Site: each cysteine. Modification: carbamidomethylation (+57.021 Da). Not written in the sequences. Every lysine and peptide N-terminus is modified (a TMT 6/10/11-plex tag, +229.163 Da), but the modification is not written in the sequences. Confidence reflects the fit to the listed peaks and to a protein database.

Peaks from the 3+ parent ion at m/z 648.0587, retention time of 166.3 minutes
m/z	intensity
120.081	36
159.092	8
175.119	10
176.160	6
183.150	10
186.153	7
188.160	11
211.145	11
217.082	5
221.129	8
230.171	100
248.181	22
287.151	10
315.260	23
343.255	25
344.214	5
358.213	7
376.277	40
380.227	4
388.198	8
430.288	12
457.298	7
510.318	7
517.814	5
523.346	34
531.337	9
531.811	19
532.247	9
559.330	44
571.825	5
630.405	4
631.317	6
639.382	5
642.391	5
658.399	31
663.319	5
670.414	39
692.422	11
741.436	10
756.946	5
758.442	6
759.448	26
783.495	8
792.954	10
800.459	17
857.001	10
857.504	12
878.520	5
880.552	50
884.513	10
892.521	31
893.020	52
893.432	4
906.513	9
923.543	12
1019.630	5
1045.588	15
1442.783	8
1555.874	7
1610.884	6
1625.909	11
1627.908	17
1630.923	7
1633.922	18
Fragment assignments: imm F at 120.081, internal PL-CO at 183.150, internal PL at 211.145, internal SE at 217.082, intact tag at 230.171, a1 at 315.260, b1 at 343.255, internal PLF at 358.213, y1 at 376.277, b2 at 430.288, y6-NH3++ at 510.318, y2 at 523.346, a3 at 531.337, b7++ at 531.811, b3 at 559.330, b8-NH3++ at 571.825, a4 at 630.405, b4 at 658.399, y3 at 670.414, y9++ at 692.422, b5-H2O at 741.436, y10++ at 756.946, b5 at 759.448, y4 at 783.495, y11++ at 800.459, a6 at 878.520, y5 at 880.552, b6 at 906.513, y6-NH3 at 1019.630, b7-NH3 at 1045.588
Interpretation: LSEVTFRPLFFK
Probability: 0.99
Formula: C89[13C]8H150N18[15N]2O21
Error: +2.5 ppm
Explained intensity: 63%
Bonds covered: 11 of 11
Taxon: Homo sapiens
Precursor neutral mass: 1941.154 Da

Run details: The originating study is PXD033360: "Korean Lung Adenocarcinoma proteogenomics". Sampled organism(s): Homo sapiens. The sample: material: lung tissue; clinical group: never-smoker lung adenocarcinoma without EGFR or ALK alteration; extract: tryptic peptides, high-pH reversed-phase fraction, global proteome; fraction: 8. Protease for the digest: trypsin. Instrument and fragmentation method: Q Exactive, HCD.